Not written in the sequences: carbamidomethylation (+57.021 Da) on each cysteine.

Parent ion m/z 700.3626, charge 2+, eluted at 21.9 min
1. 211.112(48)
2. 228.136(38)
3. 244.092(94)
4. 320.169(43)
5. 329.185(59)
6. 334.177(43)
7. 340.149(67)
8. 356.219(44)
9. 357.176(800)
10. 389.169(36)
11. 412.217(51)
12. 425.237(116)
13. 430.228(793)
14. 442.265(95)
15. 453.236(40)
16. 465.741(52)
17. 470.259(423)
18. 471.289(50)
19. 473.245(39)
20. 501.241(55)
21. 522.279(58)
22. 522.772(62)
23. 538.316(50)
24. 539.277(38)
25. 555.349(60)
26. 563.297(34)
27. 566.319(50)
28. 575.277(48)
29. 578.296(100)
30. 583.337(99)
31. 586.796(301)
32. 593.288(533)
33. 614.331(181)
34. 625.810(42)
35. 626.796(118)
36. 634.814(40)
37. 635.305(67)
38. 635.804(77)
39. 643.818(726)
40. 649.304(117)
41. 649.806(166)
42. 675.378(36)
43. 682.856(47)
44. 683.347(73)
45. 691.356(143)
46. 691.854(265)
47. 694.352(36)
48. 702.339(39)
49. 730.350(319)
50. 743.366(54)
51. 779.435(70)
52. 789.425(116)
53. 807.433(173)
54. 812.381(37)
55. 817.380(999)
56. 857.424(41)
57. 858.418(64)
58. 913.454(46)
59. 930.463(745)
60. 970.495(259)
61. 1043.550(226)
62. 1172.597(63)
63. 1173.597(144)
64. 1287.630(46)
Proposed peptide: INELISHYPEGK
ID confidence: 99%
Close rivals: none found
Modifications: none
Chemical formula: C63H98N16O20
Theoretical neutral mass: 1398.7143 Da
Precursor error: -2.6 ppm
Explained intensity: 81%
Bond coverage: 8 of 11
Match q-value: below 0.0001
Precursor neutral mass: 1398.711 Da
Peak annotations: 228.136: b2 | 244.092: int NE | 329.185: a3 | 340.149: b3-NH3 | 356.219: int ELI | 357.176: b3 | 412.217: y4-H2O | 430.228: y4 | 442.265: a4 | 453.236: b4-NH3 | 465.741: y8++ | 470.259: b4 | 501.241: int ISHY | 522.279: y9++ | 555.349: a5 | 566.319: b5-NH3 | 575.277: y5-H2O | 583.337: b5 | 586.796: y10++ | 593.288: y5 | 634.814: y11-H2O++ | 635.305: y11-NH3++ | 635.804: y11-NH3++ iso1 | 643.818: y11++ | 691.356: precursor-H2O++ | 691.854: precursor-NH3++ | 730.350: y6 | 779.435: a7 | 789.425: b7-H2O | 807.433: b7 | 817.380: y7 | 930.463: y8 | 970.495: b8 | 1043.550: y9 | 1172.597: y10

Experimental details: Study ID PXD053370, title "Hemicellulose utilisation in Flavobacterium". Origin (species): Flavobacterium sp. F52. Experimental condition: strain: DSM2064 (UW101); material: whole cells; medium: minimal A medium with xyloglucan. Cleaved with trypsin. Spectrometer: Orbitrap Fusion.